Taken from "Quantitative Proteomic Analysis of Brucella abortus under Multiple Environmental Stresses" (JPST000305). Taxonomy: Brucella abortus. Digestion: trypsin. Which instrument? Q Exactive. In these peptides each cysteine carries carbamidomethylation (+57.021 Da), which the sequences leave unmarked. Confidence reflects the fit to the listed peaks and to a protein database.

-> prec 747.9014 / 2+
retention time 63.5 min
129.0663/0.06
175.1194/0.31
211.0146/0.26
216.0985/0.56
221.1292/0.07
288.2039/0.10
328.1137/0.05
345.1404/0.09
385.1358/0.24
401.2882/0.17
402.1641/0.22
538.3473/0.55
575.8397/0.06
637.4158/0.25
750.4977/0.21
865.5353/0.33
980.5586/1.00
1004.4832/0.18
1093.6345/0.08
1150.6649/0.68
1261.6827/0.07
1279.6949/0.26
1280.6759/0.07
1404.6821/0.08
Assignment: TNEGIDDLVHLIR - confident
Mods: none | Chemical formula: C64H107N19O22 | Theoretical neutral mass: 1493.7838 Da | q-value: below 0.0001 | Protein: Urease accessory protein UreG 2 (ureG2, Q57CE5) | Taxon: Brucella abortus | Precursor neutral mass: 1493.788 Da | Order not fixed by the main ion series: T1-N2
Annotated peaks: 175.1194 is y_1; 216.0985 is b_2; 288.2039 is y_2; 328.1137 is b_3-NH3; 345.1404 is b_3; 385.1358 is b_4-NH3; 401.2882 is y_3; 402.1641 is b_4; 538.3473 is y_4; 575.8397 is y_10++; 637.4158 is y_5; 750.4977 is y_6; 865.5353 is y_7; 980.5586 is y_8; 1093.6345 is y_9; 1150.6649 is y_10; 1261.6827 is y_11-H2O; 1279.6949 is y_11